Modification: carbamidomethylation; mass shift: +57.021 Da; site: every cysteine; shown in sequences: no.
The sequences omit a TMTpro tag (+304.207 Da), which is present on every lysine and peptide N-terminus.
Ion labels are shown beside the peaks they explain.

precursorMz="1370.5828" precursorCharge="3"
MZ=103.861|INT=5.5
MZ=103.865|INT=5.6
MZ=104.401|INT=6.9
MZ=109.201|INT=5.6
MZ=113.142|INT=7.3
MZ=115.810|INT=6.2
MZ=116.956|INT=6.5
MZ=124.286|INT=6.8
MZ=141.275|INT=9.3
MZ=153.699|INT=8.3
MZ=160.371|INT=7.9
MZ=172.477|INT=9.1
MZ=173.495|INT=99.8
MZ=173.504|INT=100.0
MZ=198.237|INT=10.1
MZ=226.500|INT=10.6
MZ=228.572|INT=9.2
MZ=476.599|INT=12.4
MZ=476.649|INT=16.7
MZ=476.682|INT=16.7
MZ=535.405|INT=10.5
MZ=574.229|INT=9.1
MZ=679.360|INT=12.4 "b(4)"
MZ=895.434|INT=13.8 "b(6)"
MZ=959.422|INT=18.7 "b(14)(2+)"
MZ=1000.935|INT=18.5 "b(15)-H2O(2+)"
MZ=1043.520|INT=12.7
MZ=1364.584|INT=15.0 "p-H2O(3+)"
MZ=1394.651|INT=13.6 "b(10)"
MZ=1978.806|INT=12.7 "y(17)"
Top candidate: SEASESPCLECPEHTLPSTEGATSCQCEEGYFR - weak, 60%
Precursor neutral mass: 4108.727 Da

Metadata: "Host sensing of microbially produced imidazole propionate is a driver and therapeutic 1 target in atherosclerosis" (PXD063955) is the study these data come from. The biological source of the sample is Mus musculus. Proteolysis was carried out with trypsin. Data were collected with HCD fragmentation on Orbitrap Fusion.